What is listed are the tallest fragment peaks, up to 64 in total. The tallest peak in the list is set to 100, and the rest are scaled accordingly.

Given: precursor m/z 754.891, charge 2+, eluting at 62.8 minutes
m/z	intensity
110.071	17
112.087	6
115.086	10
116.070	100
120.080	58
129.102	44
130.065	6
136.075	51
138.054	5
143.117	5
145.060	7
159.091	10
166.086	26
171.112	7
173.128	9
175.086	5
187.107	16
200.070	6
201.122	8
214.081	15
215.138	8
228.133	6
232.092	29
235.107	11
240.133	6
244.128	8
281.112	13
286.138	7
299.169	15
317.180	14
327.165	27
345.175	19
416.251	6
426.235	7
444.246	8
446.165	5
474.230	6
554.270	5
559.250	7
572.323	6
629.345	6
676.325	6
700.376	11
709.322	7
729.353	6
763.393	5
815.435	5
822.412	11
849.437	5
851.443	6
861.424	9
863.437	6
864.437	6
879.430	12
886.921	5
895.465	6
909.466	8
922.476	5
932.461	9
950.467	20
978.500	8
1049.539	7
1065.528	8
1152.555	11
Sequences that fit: {"SGSLVSYKSWGIGAP": "confident"}
Elemental formula: C69H105N17O21
Theoretical neutral mass: 1507.7671 Da
Cleavages seen: 11 of 14
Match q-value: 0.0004
From protein: Lithostathine-1-alpha (REG1A, P05451)
Position in protein: 115-129
Organism: Homo sapiens
Measured neutral mass: 1507.767 Da
Interpreted peaks:
- y1, 116.070
- immonium Y, 136.075
- b3, 232.092
- b4-18, 327.165
- b4, 345.175
- y2, 187.107
- int(GIGA), 299.169
- b3-18, 214.081
- a4, 317.180
- b11, 1152.555
- immonium W, 159.091
- int(SL-28), 173.128
- b5, 444.246
- y9, 978.500
- b9, 909.466
- y10, 1065.528
- int(SL), 201.122
- y3, 244.128
- b2, 145.060
- b5-18, 426.235
- int(GI), 171.112
- b7-18, 676.325
- int(GIG), 228.133
- a5, 416.251
- y8, 815.435
- int(GI-28), 143.117

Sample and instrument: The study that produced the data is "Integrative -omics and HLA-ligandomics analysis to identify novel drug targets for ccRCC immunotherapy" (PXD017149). The sample comes from Homo sapiens. HLA ligandomics of clear cell renal cell carcinoma tumors, paired non-tumor kidney tissue and benign tissues was used to find tumor-exclusive HLA-presented peptides. These were intersected with ccRCC-enriched pathway genes from transcriptomics to propose immunotherapy targets. Conditions of this sample: material: tumor tissue; clinical group: clear cell renal cell carcinoma; extract: HLA class II peptides (Tü39 and L243 immunoprecipitation). There was no protease digestion in this experiment. Setup: LTQ Orbitrap, HCD.